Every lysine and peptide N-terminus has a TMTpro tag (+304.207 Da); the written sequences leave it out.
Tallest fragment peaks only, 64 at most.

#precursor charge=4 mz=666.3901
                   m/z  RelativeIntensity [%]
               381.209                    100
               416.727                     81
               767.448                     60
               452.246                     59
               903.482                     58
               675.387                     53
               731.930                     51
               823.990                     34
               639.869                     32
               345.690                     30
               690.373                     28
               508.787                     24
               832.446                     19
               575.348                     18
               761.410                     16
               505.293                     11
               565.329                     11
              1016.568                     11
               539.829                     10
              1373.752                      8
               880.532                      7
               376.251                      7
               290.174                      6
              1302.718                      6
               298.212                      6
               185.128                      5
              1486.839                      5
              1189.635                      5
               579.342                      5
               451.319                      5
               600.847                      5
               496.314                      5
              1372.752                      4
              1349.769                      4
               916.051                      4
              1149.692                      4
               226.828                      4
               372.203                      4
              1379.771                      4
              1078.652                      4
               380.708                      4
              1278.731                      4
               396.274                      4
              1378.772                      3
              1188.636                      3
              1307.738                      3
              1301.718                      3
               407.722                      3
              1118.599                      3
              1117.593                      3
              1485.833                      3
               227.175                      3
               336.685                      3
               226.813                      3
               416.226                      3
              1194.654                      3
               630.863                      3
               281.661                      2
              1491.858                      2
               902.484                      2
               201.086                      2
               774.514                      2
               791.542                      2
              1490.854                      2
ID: AEGQAAAILAIAEASAEALRK
Match probability: 99%
Monoisotopic mass: 2661.5311 Da; Error: +0.1 ppm; Cleavages seen: 16 of 20; Protein match: Putative membrane protein with protease subunit (Bd2675, Q6MJU3); Protein's organism: Bdellovibrio bacteriovorus; Observed mass: 2661.531 Da; Order taken from the database: G3-Q4, A16-E17, A18-R20
Peak identities:
m/z 185.13: AI internal
m/z 201.09: AE internal
m/z 227.18: IL internal
m/z 298.21: AIL internal
m/z 376.25: b1
m/z 396.27: y4++
m/z 451.32: y1
m/z 496.31: y6++
m/z 505.29: b2
m/z 539.83: y7++
m/z 575.35: y8++
m/z 630.86: y9-H2O++
m/z 639.87: y9++
m/z 675.39: y10++
m/z 690.37: b4
m/z 731.93: y11++
m/z 761.41: b5
m/z 767.45: y12++
m/z 774.51: y4-NH3
m/z 791.54: y4
m/z 823.99: y13++
m/z 832.45: b6
m/z 880.53: y14++
m/z 903.48: b7
m/z 916.05: y15++
m/z 1016.57: b8
m/z 1078.65: y7
m/z 1149.69: y8
m/z 1278.73: y9
m/z 1349.77: y10

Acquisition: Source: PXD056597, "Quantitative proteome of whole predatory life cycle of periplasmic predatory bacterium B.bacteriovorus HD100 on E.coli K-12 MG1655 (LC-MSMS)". The sample is from Bdellovibrio bacteriovorus HD100. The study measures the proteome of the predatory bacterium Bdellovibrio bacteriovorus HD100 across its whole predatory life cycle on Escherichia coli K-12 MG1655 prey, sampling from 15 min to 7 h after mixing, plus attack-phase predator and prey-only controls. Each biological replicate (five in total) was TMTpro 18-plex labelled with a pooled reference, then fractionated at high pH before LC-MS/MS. Experimental condition: strain: HD100 and K-12 MG1655; material: cell pellet; genotype: wild type; medium: Ca/HEPES buffer. The digesting enzyme was trypsin. MS/MS acquired on Orbitrap Fusion Lumos.